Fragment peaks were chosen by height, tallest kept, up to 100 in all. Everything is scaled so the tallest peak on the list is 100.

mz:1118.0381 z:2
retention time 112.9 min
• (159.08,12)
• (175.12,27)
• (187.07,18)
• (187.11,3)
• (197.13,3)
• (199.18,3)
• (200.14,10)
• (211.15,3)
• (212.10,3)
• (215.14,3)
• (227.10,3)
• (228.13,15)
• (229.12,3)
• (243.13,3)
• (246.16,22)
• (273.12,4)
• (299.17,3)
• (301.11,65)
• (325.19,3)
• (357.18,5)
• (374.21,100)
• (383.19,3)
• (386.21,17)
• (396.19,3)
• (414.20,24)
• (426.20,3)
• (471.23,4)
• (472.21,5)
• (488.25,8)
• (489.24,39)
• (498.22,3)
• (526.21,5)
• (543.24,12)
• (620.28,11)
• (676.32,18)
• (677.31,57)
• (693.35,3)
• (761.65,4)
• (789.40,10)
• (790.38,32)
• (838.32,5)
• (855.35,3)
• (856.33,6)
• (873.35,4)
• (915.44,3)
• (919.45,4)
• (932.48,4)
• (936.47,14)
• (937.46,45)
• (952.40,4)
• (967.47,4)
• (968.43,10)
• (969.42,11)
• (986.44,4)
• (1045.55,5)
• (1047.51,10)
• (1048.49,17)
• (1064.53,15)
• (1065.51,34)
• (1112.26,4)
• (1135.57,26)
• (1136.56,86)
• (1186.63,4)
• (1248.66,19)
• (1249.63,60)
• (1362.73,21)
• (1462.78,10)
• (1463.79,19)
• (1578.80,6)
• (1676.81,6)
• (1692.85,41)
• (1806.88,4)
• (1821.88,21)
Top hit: DANLENDTLLAQFLGMN[Deamidated]QAR - 0.98
Mods: deamidation on N17
Chemical formula: C94H151N27O34S
Theoretical neutral mass: 2234.0637 Da
Precursor mass error: -0.9 ppm
Explained intensity: 81%
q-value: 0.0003
Neutral mass: 2234.062 Da
Order not fixed by the main ion series: D1-A2
Peak labels: a2+ at 159.08, y1+ at 175.12, b2+ at 187.07, internal TL-H2O at 197.13, internal NL-CO at 200.14, internal TL at 215.14, internal NL at 228.13, internal LE at 243.13, y2+ at 246.16, a3+ at 273.12, internal ANL at 299.17, b3+ at 301.11, internal NLE at 357.18, y3+ at 374.21, a4+ at 386.21, b4-H2O+ at 396.19, b4+ at 414.20, y4-H2O+ at 471.23, internal LEND at 472.21, y4+ at 489.24, b5-NH3+ at 526.21, b5+ at 543.24, y5+ at 620.28, y6+ at 677.31, y7+ at 790.38, b8-H2O+ at 855.35, b8-NH3+ at 856.33, b8+ at 873.35, y8+ at 937.46, b9-H2O+ at 968.43, b9-NH3+ at 969.42, b9+ at 986.44, y9-NH3+ at 1048.49, y9+ at 1065.51, y10+ at 1136.56, y11+ at 1249.63, y12+ at 1362.73, y13+ at 1463.79, y14+ at 1578.80, y15+ at 1692.85, y16+ at 1821.88

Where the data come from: Sample source (organism): Myxococcus xanthus DK 1622. Sample details: strain: DK1622 derivative. The protein sample was treated with trypsin for digestion. Mass spectrometer used: Q Exactive.